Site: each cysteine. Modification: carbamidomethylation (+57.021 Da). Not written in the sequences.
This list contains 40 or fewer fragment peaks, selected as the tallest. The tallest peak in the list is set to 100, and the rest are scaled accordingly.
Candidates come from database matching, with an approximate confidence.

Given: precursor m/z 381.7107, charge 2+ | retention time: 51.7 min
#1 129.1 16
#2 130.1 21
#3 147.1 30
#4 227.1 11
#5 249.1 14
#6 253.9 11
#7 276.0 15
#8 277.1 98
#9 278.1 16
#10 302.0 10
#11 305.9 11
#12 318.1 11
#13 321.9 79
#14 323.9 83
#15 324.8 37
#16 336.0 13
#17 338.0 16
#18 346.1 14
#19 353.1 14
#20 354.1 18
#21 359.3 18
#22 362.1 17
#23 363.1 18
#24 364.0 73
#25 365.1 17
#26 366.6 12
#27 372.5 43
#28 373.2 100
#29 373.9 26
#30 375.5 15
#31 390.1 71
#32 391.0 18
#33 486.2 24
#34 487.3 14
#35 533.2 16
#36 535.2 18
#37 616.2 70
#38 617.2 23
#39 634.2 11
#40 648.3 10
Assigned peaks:
y1-H2O	129.1
y1	147.1
b2	276.0
y3-NH3	302.0
prec-H2O^2	372.5
y4	390.1
y4 13C	391.0
b6	616.2
b6 13C	617.2
y6	634.2
Top hit: KFPAGDK (confidence 95%)
Modified residues: none | Bond coverage: 4 of 6 | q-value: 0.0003 | Neutral mass: 761.407 Da | Order taken from the database: A4-D6

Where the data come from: Origin (species): Escherichia coli. Recorded for this sample: method: C18 nanoLC, Orbitrap Fusion Lumos, positive mode, DDA CID. Protease: trypsin. The method of fragmentation was CID. Low-resolution MS/MS; allow 0.5 m/z on fragment masses.